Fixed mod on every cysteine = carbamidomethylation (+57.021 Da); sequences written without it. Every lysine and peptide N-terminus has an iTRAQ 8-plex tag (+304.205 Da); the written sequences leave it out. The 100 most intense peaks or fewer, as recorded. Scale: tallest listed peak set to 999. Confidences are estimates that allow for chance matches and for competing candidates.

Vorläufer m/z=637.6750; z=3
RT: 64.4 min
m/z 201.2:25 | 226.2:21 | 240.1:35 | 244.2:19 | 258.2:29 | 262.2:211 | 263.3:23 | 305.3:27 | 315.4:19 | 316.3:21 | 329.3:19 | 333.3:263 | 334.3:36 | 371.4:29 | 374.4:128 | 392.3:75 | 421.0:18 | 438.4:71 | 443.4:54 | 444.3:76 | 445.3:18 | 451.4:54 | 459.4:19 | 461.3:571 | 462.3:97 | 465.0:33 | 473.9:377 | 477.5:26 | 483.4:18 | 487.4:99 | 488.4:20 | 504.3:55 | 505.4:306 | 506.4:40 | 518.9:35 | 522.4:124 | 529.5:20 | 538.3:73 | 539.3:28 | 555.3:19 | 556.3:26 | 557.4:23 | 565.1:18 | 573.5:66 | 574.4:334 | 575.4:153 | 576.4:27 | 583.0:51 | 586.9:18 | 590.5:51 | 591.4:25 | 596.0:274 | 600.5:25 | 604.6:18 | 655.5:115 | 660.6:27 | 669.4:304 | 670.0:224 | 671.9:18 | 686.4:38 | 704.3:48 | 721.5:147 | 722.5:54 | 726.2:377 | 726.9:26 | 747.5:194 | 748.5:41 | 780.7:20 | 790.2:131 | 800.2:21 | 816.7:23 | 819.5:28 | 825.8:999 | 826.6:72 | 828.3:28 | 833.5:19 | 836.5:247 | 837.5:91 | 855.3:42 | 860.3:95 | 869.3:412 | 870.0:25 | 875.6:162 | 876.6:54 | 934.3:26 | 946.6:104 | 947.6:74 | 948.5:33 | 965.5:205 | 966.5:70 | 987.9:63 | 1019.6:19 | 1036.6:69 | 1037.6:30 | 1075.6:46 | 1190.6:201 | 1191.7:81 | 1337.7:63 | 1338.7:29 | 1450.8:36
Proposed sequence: SIIEQAEDFLQASR - 0.99
Mods: only the fixed ones
Calculated monoisotopic mass: 1910.0052 Da
Precursor mass error: -1.1 ppm
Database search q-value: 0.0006
Residues whose order the peaks leave open: I3-E4
Peak identities: [(262.2, "y2"), (333.3, "y3"), (374.4, "b4²⁺"), (392.3, "b1"), (444.3, "y4-NH3"), (445.3, "y4-NH3 13C"), (461.3, "y4"), (462.3, "y4 13C"), (473.9, "b6²⁺"), (477.5, "a2"), (487.4, "b2-H2O"), (488.4, "b2-H2O 13C"), (505.4, "b2"), (506.4, "b2 13C"), (518.9, "y9²⁺"), (538.3, "b7²⁺"), (556.3, "y5-H2O"), (574.4, "y5"), (575.4, "y5 13C"), (583.0, "y10²⁺"), (590.5, "a3"), (596.0, "b8²⁺"), (600.5, "b3-H2O"), (669.4, "b9²⁺"), (721.5, "y6"), (722.5, "y6 13C"), (726.2, "b10²⁺"), (747.5, "b4"), (748.5, "b4 13C"), (790.2, "b11²⁺"), (819.5, "y7-NH3"), (825.8, "b12²⁺"), (836.5, "y7"), (837.5, "y7 13C"), (860.3, "b13-H2O²⁺"), (869.3, "b13²⁺"), (875.6, "b5"), (876.6, "b5 13C"), (946.6, "b6"), (965.5, "y8"), (966.5, "y8 13C"), (1036.6, "y9"), (1037.6, "y9 13C"), (1075.6, "b7"), (1190.6, "b8"), (1191.7, "b8 13C"), (1337.7, "b9"), (1338.7, "b9 13C"), (1450.8, "b10")]

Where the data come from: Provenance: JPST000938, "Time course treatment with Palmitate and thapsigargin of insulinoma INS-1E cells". The sample derives from Rattus rattus. Sample details: material: INS-1E insulinoma cells; strain: INS-1E. The proteins underwent trypsin digestion. The spectra come from LTQ Orbitrap Velos, and fragmentation was by CID. MS2 resolution: low (0.5 m/z tolerance).